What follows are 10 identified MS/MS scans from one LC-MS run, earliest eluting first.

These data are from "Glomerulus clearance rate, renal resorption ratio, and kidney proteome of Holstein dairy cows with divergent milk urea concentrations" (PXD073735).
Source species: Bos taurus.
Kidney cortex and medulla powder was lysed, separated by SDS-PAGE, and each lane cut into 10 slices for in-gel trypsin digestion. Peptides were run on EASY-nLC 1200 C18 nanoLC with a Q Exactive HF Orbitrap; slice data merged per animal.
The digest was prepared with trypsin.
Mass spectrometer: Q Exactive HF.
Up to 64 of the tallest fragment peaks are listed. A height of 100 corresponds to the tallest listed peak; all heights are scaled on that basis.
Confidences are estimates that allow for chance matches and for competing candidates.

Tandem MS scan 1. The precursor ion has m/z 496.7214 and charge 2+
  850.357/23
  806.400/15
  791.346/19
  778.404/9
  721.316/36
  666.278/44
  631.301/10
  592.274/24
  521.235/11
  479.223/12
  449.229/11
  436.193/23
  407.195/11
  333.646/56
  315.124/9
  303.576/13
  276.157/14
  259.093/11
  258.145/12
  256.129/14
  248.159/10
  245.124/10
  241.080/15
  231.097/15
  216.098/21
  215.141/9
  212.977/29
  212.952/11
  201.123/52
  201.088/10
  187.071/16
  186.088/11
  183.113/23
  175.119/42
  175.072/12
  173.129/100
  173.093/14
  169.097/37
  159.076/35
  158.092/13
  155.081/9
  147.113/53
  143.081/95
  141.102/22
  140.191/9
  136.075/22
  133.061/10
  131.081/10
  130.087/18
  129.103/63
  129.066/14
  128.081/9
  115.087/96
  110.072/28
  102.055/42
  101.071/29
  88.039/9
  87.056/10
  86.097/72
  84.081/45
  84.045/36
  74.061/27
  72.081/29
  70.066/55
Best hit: AAEEANMEK
Confidence: almost certain, 99%
Modifications: none
Molecular formula: C39H65N11O17S
Precursor mass error: +0.2 ppm
Matched intensity: 35%
Backbone bonds with an ion: 7 of 8
From protein: LIM domain and actin binding 1 (LIMA1, A0A3Q1MSV9)
Location: 44-52
Protein's organism: Bos taurus
Residues whose order the peaks leave open: none
Matched peaks:
  850.357/23 = y7
  806.400/15 = ?
  791.346/19 = ?
  778.404/9 = ?
  721.316/36 = y6
  666.278/44 = ?
  631.301/10 = ?
  592.274/24 = y5
  521.235/11 = y4
  479.223/12 = ?
  449.229/11 = ?
  436.193/23 = ?
  407.195/11 = y3
  333.646/56 = ?
  315.124/9 = ?
  303.576/13 = ?
  276.157/14 = y2
  259.093/11 = ?
  258.145/12 = y2-H2O
  256.129/14 = ?
  248.159/10 = ?
  245.124/10 = ?
  241.080/15 = ?
  231.097/15 = ?
  216.098/21 = ?
  215.141/9 = ?
  212.977/29 = ?
  212.952/11 = ?
  201.123/52 = ?
  201.088/10 = ?
  187.071/16 = ?
  186.088/11 = ?
  183.113/23 = ?
  175.119/42 = ?
  175.072/12 = ?
  173.129/100 = ?
  173.093/14 = ?
  169.097/37 = ?
  159.076/35 = ?
  158.092/13 = ?
  155.081/9 = ?
  147.113/53 = y1
  143.081/95 = b2
  141.102/22 = ?
  140.191/9 = ?
  136.075/22 = ?
  133.061/10 = ?
  131.081/10 = ?
  130.087/18 = y1-NH3
  129.103/63 = y1-H2O
  129.066/14 = ?
  128.081/9 = ?
  115.087/96 = a2
  110.072/28 = ?
  102.055/42 = immonium E
  101.071/29 = ?
  88.039/9 = ?
  87.056/10 = immonium N
  86.097/72 = ?
  84.081/45 = immonium K-NH3
  84.045/36 = immonium E-H2O
  74.061/27 = ?
  72.081/29 = ?
  70.066/55 = ?

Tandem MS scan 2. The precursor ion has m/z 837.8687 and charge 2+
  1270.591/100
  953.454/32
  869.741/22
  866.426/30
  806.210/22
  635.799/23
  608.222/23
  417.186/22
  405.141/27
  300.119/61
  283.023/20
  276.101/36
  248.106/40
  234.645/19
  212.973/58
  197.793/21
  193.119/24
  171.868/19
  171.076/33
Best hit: TC[Propionamide]EPGYSPSYKEDK
Confidence: highly likely, 90%
Modifications: propionamide on C2
Molecular formula: C72H107N17O27S
Precursor mass error: -0.9 ppm
Matched intensity: 46%
Backbone bonds with an ion: 4 of 13
Residues whose order the peaks leave open: T1-C2, P4-Y6, P8-K14
Matched peaks:
  1270.591/100 = y11
  953.454/32 = y8
  869.741/22 = ?
  866.426/30 = y7
  806.210/22 = ?
  635.799/23 = y11²⁺
  608.222/23 = ?
  417.186/22 = ?
  405.141/27 = b3
  300.119/61 = ?
  283.023/20 = ?
  276.101/36 = b2
  248.106/40 = a2
  234.645/19 = ?
  212.973/58 = ?
  197.793/21 = ?
  193.119/24 = ?
  171.868/19 = ?
  171.076/33 = ?

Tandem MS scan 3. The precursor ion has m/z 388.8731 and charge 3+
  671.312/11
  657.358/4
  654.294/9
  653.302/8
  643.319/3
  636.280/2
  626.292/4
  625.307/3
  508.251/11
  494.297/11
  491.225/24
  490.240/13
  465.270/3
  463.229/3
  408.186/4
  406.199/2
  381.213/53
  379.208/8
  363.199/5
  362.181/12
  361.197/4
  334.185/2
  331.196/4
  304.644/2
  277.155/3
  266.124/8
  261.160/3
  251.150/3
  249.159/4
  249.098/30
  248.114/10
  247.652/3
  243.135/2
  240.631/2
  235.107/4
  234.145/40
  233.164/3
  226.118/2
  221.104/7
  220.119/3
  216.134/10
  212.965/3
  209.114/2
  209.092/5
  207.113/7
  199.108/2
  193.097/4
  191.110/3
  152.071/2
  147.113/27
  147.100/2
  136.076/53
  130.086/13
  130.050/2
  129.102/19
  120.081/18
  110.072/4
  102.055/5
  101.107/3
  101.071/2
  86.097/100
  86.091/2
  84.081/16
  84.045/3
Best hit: QHLEYIFSK
Confidence: almost certain, 99%
Modifications: none
Molecular formula: C55H81N13O15
Precursor mass error: -0.0 ppm
Matched intensity: 90%
Backbone bonds with an ion: 7 of 8
From protein: Carnosine dipeptidase 1 (CNDP1, F1MWP9)
Location: 392-400
Protein's organism: Bos taurus
Residues whose order the peaks leave open: Q1-H2
Matched peaks:
  671.312/11 = b5
  657.358/4 = y5
  654.294/9 = b5-NH3
  653.302/8 = b5-H2O
  643.319/3 = a5
  636.280/2 = ?
  626.292/4 = ?
  625.307/3 = ?
  508.251/11 = b4
  494.297/11 = y4
  491.225/24 = b4-NH3
  490.240/13 = b4-H2O
  465.270/3 = ?
  463.229/3 = ?
  408.186/4 = ?
  406.199/2 = internal LEY
  381.213/53 = y3
  379.208/8 = b3
  363.199/5 = y3-H2O
  362.181/12 = b3-NH3
  361.197/4 = b3-H2O
  334.185/2 = ?
  331.196/4 = ?
  304.644/2 = ?
  277.155/3 = internal YI
  266.124/8 = b2
  261.160/3 = internal IF
  251.150/3 = internal HL
  249.159/4 = internal YI-CO
  249.098/30 = b2-NH3
  248.114/10 = b2-H2O
  247.652/3 = y4²⁺
  243.135/2 = internal LE
  240.631/2 = ?
  235.107/4 = internal FS
  234.145/40 = y2
  233.164/3 = internal IF-CO
  226.118/2 = ?
  221.104/7 = ?
  220.119/3 = ?
  216.134/10 = y2-H2O
  212.965/3 = ?
  209.114/2 = ?
  209.092/5 = ?
  207.113/7 = internal FS-CO
  199.108/2 = ?
  193.097/4 = ?
  191.110/3 = y3²⁺
  152.071/2 = ?
  147.113/27 = y1
  147.100/2 = ?
  136.076/53 = immonium Y
  130.086/13 = y1-NH3
  130.050/2 = ?
  129.102/19 = y1-H2O
  120.081/18 = immonium F
  110.072/4 = immonium H
  102.055/5 = immonium E
  101.107/3 = immonium K
  101.071/2 = a1
  86.097/100 = immonium L/I
  86.091/2 = ?
  84.081/16 = immonium K-NH3
  84.045/3 = immonium E-H2O

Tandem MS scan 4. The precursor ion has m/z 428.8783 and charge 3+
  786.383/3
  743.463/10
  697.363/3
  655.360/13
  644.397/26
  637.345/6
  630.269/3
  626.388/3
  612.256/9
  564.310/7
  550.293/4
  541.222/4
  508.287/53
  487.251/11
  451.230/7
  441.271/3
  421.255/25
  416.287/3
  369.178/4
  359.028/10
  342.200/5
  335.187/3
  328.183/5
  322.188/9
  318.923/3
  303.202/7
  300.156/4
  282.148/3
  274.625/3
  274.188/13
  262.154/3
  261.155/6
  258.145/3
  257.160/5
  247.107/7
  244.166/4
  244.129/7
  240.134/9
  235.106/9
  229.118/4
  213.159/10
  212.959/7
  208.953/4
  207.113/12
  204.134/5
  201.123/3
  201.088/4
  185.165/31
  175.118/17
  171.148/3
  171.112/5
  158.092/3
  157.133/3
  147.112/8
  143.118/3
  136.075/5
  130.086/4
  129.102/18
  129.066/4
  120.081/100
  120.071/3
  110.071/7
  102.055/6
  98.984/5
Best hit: EKEDGAFSFVR
Confidence: almost certain, 99%
Modifications: none
Molecular formula: C57H85N15O19
Precursor mass error: -1.2 ppm
Matched intensity: 52%
Backbone bonds with an ion: 6 of 10
From protein: Sorting nexin-17 (SNX17, Q5EA77)
Location: 167-177
Protein's organism: Bos taurus
Residues whose order the peaks leave open: E1-K2, E3-A6
Matched peaks:
  786.383/3 = ?
  743.463/10 = ?
  697.363/3 = ?
  655.360/13 = y5
  644.397/26 = ?
  637.345/6 = y5-H2O
  630.269/3 = b6
  626.388/3 = ?
  612.256/9 = b6-H2O
  564.310/7 = ?
  550.293/4 = ?
  541.222/4 = b5-H2O
  508.287/53 = y4
  487.251/11 = ?
  451.230/7 = ?
  441.271/3 = ?
  421.255/25 = y3
  416.287/3 = ?
  369.178/4 = b3-H2O
  359.028/10 = ?
  342.200/5 = ?
  335.187/3 = ?
  328.183/5 = y5²⁺
  322.188/9 = ?
  318.923/3 = ?
  303.202/7 = ?
  300.156/4 = ?
  282.148/3 = ?
  274.625/3 = ?
  274.188/13 = y2
  262.154/3 = ?
  261.155/6 = ?
  258.145/3 = b2
  257.160/5 = y2-NH3
  247.107/7 = ?
  244.166/4 = ?
  244.129/7 = ?
  240.134/9 = b2-H2O
  235.106/9 = internal FS
  229.118/4 = ?
  213.159/10 = ?
  212.959/7 = ?
  208.953/4 = ?
  207.113/12 = internal FS-CO
  204.134/5 = ?
  201.123/3 = ?
  201.088/4 = ?
  185.165/31 = ?
  175.118/17 = y1
  171.148/3 = ?
  171.112/5 = ?
  158.092/3 = y1-NH3
  157.133/3 = ?
  147.112/8 = ?
  143.118/3 = ?
  136.075/5 = ?
  130.086/4 = ?
  129.102/18 = ?
  129.066/4 = internal GA
  120.081/100 = immonium F
  120.071/3 = ?
  110.071/7 = ?
  102.055/6 = a1
  98.984/5 = ?
Probable second peptide in the scan: IVEVLVGK/2 at m/z 428.78, with 147.11 = y1 | 204.13 = y2 | 213.16 = b2 | 303.20 = y3 | 342.20 = b3 | 416.29 = y4 | 441.27 = b4 | 644.40 = y6 | 743.46 = y7

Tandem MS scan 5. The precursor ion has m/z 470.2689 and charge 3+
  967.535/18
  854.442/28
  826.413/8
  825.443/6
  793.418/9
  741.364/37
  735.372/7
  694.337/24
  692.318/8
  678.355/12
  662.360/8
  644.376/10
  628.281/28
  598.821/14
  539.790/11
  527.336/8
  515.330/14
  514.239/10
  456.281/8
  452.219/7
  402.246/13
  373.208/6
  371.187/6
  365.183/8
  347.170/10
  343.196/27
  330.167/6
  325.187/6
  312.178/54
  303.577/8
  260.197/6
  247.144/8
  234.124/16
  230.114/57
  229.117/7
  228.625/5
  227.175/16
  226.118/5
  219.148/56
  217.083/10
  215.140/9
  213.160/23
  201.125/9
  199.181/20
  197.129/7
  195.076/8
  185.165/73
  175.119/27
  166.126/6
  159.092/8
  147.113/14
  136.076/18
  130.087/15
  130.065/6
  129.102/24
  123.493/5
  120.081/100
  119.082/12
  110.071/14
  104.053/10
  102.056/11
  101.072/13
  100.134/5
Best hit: VLTQLLLNSDHR
Confidence: almost certain, 99%
Modifications: none
Molecular formula: C61H105N19O19
Precursor mass error: +1.0 ppm
Matched intensity: 38%
Backbone bonds with an ion: 8 of 11
From protein: Protein odr-4 homolog (ODR4, F1N582)
Location: 256-267
Protein's organism: Bos taurus
Residues whose order the peaks leave open: V1-L2, T3-Q4, S9-D10
Matched peaks:
  967.535/18 = y8
  854.442/28 = y7
  826.413/8 = ?
  825.443/6 = ?
  793.418/9 = ?
  741.364/37 = y6
  735.372/7 = ?
  694.337/24 = ?
  692.318/8 = ?
  678.355/12 = ?
  662.360/8 = ?
  644.376/10 = ?
  628.281/28 = y5
  598.821/14 = y10²⁺
  539.790/11 = y9-NH3²⁺
  527.336/8 = ?
  515.330/14 = ?
  514.239/10 = y4
  456.281/8 = internal LTQL
  452.219/7 = ?
  402.246/13 = ?
  373.208/6 = ?
  371.187/6 = y6²⁺
  365.183/8 = ?
  347.170/10 = ?
  343.196/27 = internal LTQ
  330.167/6 = ?
  325.187/6 = internal LTQ-H2O
  312.178/54 = y2
  303.577/8 = ?
  260.197/6 = ?
  247.144/8 = ?
  234.124/16 = ?
  230.114/57 = ?
  229.117/7 = ?
  228.625/5 = ?
  227.175/16 = ?
  226.118/5 = ?
  219.148/56 = ?
  217.083/10 = ?
  215.140/9 = ?
  213.160/23 = b2
  201.125/9 = ?
  199.181/20 = ?
  197.129/7 = ?
  195.076/8 = ?
  185.165/73 = a2
  175.119/27 = y1
  166.126/6 = ?
  159.092/8 = ?
  147.113/14 = ?
  136.076/18 = ?
  130.087/15 = ?
  130.065/6 = ?
  129.102/24 = ?
  123.493/5 = ?
  120.081/100 = ?
  119.082/12 = ?
  110.071/14 = immonium H
  104.053/10 = ?
  102.056/11 = ?
  101.072/13 = immonium Q
  100.134/5 = ?

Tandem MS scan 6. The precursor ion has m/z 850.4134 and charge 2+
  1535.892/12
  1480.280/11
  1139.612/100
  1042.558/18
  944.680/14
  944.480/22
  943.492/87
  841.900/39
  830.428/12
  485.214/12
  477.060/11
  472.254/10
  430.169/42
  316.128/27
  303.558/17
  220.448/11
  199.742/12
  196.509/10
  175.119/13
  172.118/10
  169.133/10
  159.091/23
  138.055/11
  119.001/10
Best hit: WENMPVPQSLQTNR
Confidence: highly likely, 90%
Modifications: none
Molecular formula: C73H114N22O23S
Precursor mass error: -1.5 ppm
Matched intensity: 66%
Backbone bonds with an ion: 6 of 13
From protein: Vacuolar protein-sorting-associated protein 36 (VPS36, A5PK00)
Location: 131-144
Protein's organism: Bos taurus
Residues whose order the peaks leave open: W1-E2, P7-N13
Matched peaks:
  1535.892/12 = ?
  1480.280/11 = ?
  1139.612/100 = y10
  1042.558/18 = y9
  944.680/14 = ?
  944.480/22 = ?
  943.492/87 = y8
  841.900/39 = prec-NH3²⁺
  830.428/12 = ?
  485.214/12 = ?
  477.060/11 = ?
  472.254/10 = y8²⁺
  430.169/42 = b3
  316.128/27 = b2
  303.558/17 = ?
  220.448/11 = ?
  199.742/12 = ?
  196.509/10 = ?
  175.119/13 = y1
  172.118/10 = ?
  169.133/10 = ?
  159.091/23 = immonium W
  138.055/11 = ?
  119.001/10 = ?

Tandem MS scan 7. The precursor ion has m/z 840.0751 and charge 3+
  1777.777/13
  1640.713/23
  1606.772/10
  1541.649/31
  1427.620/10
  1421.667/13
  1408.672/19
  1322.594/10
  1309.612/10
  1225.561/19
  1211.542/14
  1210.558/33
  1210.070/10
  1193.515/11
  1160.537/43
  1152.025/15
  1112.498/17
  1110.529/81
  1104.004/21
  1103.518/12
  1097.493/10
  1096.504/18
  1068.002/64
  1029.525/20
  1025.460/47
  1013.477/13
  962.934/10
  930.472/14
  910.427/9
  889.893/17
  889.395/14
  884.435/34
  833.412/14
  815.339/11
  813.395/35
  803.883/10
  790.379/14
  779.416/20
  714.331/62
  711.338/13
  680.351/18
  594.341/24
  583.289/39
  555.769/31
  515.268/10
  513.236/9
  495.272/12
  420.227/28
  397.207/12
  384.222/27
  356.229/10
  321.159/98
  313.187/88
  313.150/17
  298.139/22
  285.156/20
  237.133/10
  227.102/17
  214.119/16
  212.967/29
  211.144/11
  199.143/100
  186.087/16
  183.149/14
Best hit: VVNAPIFHVNSDDPEAVMYVC[Propionamide]K
Confidence: almost certain, 99%
Modifications: propionamide on C21
Molecular formula: C112H172N28O34S2
Precursor mass error: +0.1 ppm
Matched intensity: 73%
Backbone bonds with an ion: 18 of 21
Residues whose order the peaks leave open: P5-I6, S11-D12, C21-K22
Matched peaks:
  1777.777/13 = y15
  1640.713/23 = y14
  1606.772/10 = ?
  1541.649/31 = y13
  1427.620/10 = y12
  1421.667/13 = ?
  1408.672/19 = b13
  1322.594/10 = ?
  1309.612/10 = ?
  1225.561/19 = y10
  1211.542/14 = ?
  1210.558/33 = ?
  1210.070/10 = y21²⁺
  1193.515/11 = ?
  1160.537/43 = y20²⁺
  1152.025/15 = y20-NH3²⁺
  1112.498/17 = ?
  1110.529/81 = y9
  1104.004/21 = ?
  1103.518/12 = y19²⁺
  1097.493/10 = ?
  1096.504/18 = ?
  1068.002/64 = y18²⁺
  1029.525/20 = ?
  1025.460/47 = ?
  1013.477/13 = y8
  962.934/10 = y16²⁺
  930.472/14 = ?
  910.427/9 = ?
  889.893/17 = y15²⁺ M+1
  889.395/14 = y15²⁺
  884.435/34 = y7
  833.412/14 = ?
  815.339/11 = ?
  813.395/35 = y6
  803.883/10 = ?
  790.379/14 = ?
  779.416/20 = ?
  714.331/62 = y5
  711.338/13 = ?
  680.351/18 = ?
  594.341/24 = internal PIFHV
  583.289/39 = y4
  555.769/31 = y9²⁺
  515.268/10 = ?
  513.236/9 = ?
  495.272/12 = internal PIFH
  420.227/28 = y3
  397.207/12 = internal PEAV
  384.222/27 = b4
  356.229/10 = a4
  321.159/98 = y2
  313.187/88 = b3
  313.150/17 = ?
  298.139/22 = internal PEA
  285.156/20 = internal VNA
  237.133/10 = internal HV
  227.102/17 = internal PE
  214.119/16 = internal VN
  212.967/29 = ?
  211.144/11 = internal PI
  199.143/100 = b2
  186.087/16 = internal NA
  183.149/14 = internal PI-CO

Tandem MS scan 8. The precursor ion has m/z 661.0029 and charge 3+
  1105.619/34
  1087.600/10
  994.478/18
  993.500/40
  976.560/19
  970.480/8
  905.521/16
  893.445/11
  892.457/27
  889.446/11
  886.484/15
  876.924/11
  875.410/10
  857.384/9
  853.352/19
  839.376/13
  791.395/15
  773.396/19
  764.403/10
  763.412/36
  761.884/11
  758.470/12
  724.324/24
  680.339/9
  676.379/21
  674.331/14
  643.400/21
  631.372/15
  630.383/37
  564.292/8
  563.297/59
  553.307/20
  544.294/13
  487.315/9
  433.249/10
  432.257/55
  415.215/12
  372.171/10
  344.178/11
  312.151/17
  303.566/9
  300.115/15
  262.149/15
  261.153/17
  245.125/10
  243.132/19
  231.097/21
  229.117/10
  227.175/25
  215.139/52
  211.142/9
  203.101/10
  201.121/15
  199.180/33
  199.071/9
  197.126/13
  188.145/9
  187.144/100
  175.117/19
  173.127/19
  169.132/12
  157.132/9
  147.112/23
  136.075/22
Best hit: ESLAQTSSAITESLMGISR
Confidence: almost certain, 99%
Modifications: none
Molecular formula: C81H141N23O32S
Precursor mass error: +1.8 ppm
Matched intensity: 28%
Backbone bonds with an ion: 9 of 18
From protein: BCL2 interacting protein 1 (BNIP1, A0ABI0NZA1)
Location: 129-147
Protein's organism: Bos taurus
Residues whose order the peaks leave open: E1-A9, G16-I17
Matched peaks:
  1105.619/34 = ?
  1087.600/10 = ?
  994.478/18 = ?
  993.500/40 = y9
  976.560/19 = ?
  970.480/8 = b10-H2O
  905.521/16 = ?
  893.445/11 = ?
  892.457/27 = y8
  889.446/11 = ?
  886.484/15 = ?
  876.924/11 = ?
  875.410/10 = b9
  857.384/9 = ?
  853.352/19 = ?
  839.376/13 = ?
  791.395/15 = ?
  773.396/19 = ?
  764.403/10 = ?
  763.412/36 = y7
  761.884/11 = ?
  758.470/12 = ?
  724.324/24 = ?
  680.339/9 = ?
  676.379/21 = y6
  674.331/14 = ?
  643.400/21 = ?
  631.372/15 = ?
  630.383/37 = ?
  564.292/8 = ?
  563.297/59 = y5
  553.307/20 = ?
  544.294/13 = ?
  487.315/9 = ?
  433.249/10 = ?
  432.257/55 = y4
  415.215/12 = internal AITE
  372.171/10 = ?
  344.178/11 = internal ITE
  312.151/17 = b3-H2O
  303.566/9 = ?
  300.115/15 = ?
  262.149/15 = y2
  261.153/17 = ?
  245.125/10 = y2-NH3
  243.132/19 = ?
  231.097/21 = ?
  229.117/10 = ?
  227.175/25 = ?
  215.139/52 = ?
  211.142/9 = ?
  203.101/10 = ?
  201.121/15 = ?
  199.180/33 = ?
  199.071/9 = b2-H2O
  197.126/13 = ?
  188.145/9 = ?
  187.144/100 = ?
  175.117/19 = y1
  173.127/19 = ?
  169.132/12 = ?
  157.132/9 = ?
  147.112/23 = ?
  136.075/22 = ?

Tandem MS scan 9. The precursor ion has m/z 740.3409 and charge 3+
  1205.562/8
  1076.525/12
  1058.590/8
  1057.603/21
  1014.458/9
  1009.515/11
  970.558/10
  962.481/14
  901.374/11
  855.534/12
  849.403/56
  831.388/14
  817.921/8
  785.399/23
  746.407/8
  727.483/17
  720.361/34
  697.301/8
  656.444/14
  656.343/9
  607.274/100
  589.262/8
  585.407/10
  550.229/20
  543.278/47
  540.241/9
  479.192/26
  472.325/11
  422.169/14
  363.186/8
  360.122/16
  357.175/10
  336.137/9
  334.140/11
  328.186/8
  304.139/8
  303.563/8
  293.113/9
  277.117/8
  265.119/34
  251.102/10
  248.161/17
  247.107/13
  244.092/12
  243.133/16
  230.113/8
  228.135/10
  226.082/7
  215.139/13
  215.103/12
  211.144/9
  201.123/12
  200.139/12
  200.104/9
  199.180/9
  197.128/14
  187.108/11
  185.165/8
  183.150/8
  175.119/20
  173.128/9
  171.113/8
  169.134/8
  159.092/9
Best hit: EYFGAFGEIENIELPM[Oxidation]DTK
Confidence: highly likely, 90%
Modifications: oxidation on M16
Molecular formula: C100H147N21O34S
Precursor mass error: -5.9 ppm
Matched intensity: 64%
Backbone bonds with an ion: 10 of 18
Residues whose order the peaks leave open: E1-Y2, F3-E8, P15-M16, T18-K19
Matched peaks:
  1205.562/8 = y10
  1076.525/12 = y9
  1058.590/8 = ?
  1057.603/21 = ?
  1014.458/9 = b9
  1009.515/11 = ?
  970.558/10 = ?
  962.481/14 = y8
  901.374/11 = b8
  855.534/12 = ?
  849.403/56 = y7
  831.388/14 = y7-H2O
  817.921/8 = ?
  785.399/23 = y7-CH4SO
  746.407/8 = ?
  727.483/17 = ?
  720.361/34 = y6
  697.301/8 = b6-H2O
  656.444/14 = ?
  656.343/9 = ?
  607.274/100 = y5
  589.262/8 = y5-H2O
  585.407/10 = ?
  550.229/20 = b5-H2O
  543.278/47 = y5-CH4SO
  540.241/9 = ?
  479.192/26 = b4-H2O
  472.325/11 = ?
  422.169/14 = b3-H2O
  363.186/8 = y3
  360.122/16 = internal PM[Oxidation]D
  357.175/10 = internal IEN
  336.137/9 = ?
  334.140/11 = internal FGE
  328.186/8 = ?
  304.139/8 = y5²⁺
  303.563/8 = ?
  293.113/9 = b2
  277.117/8 = ?
  265.119/34 = a2
  251.102/10 = ?
  248.161/17 = y2
  247.107/13 = ?
  244.092/12 = internal EN
  243.133/16 = internal EI
  230.113/8 = ?
  228.135/10 = internal NI
  226.082/7 = internal EN-H2O
  215.139/13 = internal EI-CO
  215.103/12 = ?
  211.144/9 = internal LP
  201.123/12 = ?
  200.139/12 = internal NI-CO
  200.104/9 = ?
  199.180/9 = ?
  197.128/14 = ?
  187.108/11 = ?
  185.165/8 = ?
  183.150/8 = internal LP-CO
  175.119/20 = ?
  173.128/9 = ?
  171.113/8 = ?
  169.134/8 = ?
  159.092/9 = ?

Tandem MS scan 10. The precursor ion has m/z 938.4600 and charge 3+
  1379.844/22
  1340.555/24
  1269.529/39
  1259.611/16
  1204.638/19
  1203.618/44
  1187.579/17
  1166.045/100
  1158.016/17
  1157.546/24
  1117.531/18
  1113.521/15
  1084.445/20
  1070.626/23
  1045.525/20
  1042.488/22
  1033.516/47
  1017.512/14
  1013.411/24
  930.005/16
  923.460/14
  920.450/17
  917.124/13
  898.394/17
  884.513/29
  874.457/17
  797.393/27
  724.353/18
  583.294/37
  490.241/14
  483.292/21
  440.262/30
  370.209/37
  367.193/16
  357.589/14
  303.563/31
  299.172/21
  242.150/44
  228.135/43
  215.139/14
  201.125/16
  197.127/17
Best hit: AAVQLPSGEDQNDWVAVHVVDFFNR
Confidence: highly likely, 90%
Modifications: none
Molecular formula: C126H185N35O39
Precursor mass error: +0.5 ppm
Matched intensity: 41%
Backbone bonds with an ion: 9 of 24
From protein: MOB kinase activator 3B (MOB3B, Q29RK9)
Location: 46-70
Protein's organism: Bos taurus
Residues whose order the peaks leave open: A1-V3, S7-D10, Q11-V15, A16-V17, H18-V19, V20-D21, F22-R25
Matched peaks:
  1379.844/22 = ?
  1340.555/24 = ?
  1269.529/39 = ?
  1259.611/16 = ?
  1204.638/19 = ?
  1203.618/44 = y10
  1187.579/17 = ?
  1166.045/100 = y20²⁺
  1158.016/17 = ?
  1157.546/24 = y20-NH3²⁺
  1117.531/18 = y19²⁺
  1113.521/15 = ?
  1084.445/20 = ?
  1070.626/23 = ?
  1045.525/20 = ?
  1042.488/22 = ?
  1033.516/47 = y8
  1017.512/14 = ?
  1013.411/24 = ?
  930.005/16 = ?
  923.460/14 = y15²⁺
  920.450/17 = ?
  917.124/13 = ?
  898.394/17 = ?
  884.513/29 = ?
  874.457/17 = ?
  797.393/27 = y6
  724.353/18 = ?
  583.294/37 = y4
  490.241/14 = ?
  483.292/21 = b5
  440.262/30 = ?
  370.209/37 = b4
  367.193/16 = ?
  357.589/14 = ?
  303.563/31 = ?
  299.172/21 = internal AVQ
  242.150/44 = b3
  228.135/43 = ?
  215.139/14 = ?
  201.125/16 = ?
  197.127/17 = ?